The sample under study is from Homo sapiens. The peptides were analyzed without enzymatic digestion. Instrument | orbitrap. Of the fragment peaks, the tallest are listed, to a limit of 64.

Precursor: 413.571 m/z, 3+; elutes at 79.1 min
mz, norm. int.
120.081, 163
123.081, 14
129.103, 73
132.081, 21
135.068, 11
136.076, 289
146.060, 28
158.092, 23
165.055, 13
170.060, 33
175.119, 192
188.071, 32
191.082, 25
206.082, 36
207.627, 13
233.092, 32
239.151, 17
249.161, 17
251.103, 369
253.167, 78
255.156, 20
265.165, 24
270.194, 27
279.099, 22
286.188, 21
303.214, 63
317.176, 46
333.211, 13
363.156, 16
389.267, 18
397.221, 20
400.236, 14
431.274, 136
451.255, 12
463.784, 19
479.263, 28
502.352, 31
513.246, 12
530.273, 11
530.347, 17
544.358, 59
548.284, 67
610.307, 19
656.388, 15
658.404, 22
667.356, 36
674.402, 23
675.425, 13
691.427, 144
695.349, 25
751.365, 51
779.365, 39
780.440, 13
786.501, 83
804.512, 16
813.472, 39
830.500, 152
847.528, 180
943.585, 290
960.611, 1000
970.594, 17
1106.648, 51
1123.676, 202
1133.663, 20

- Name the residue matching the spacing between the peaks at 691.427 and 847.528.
  Gap 156.101: arginine (R), residue mass 156.101.

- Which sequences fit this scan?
  DYLRFLQKR (very strong, 99%)

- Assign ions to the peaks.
  120.08: immonium F | 136.08: immonium Y | 158.09: y(1)-17 | 175.12: y(1) | 207.63: y(3)-17^2 | 251.10: a(2) | 270.19: int. LR | 279.10: b(2) | 286.19: y(2)-17 | 303.21: y(2) | 431.27: y(3) | 530.27: b(4)-18 | 530.35: int. LRFL | 544.36: y(4) | 548.28: b(4) | 667.36: a(5) | 674.40: y(5)-17 | 691.43: y(5) | 695.35: b(5) | 830.50: y(6)-17 | 847.53: y(6) | 943.59: y(7)-17 | 960.61: y(7) | 1106.65: y(8)-17 | 1123.68: y(8)

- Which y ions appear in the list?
  y1, y2, y3, y4, y5, y6, y7 and y8.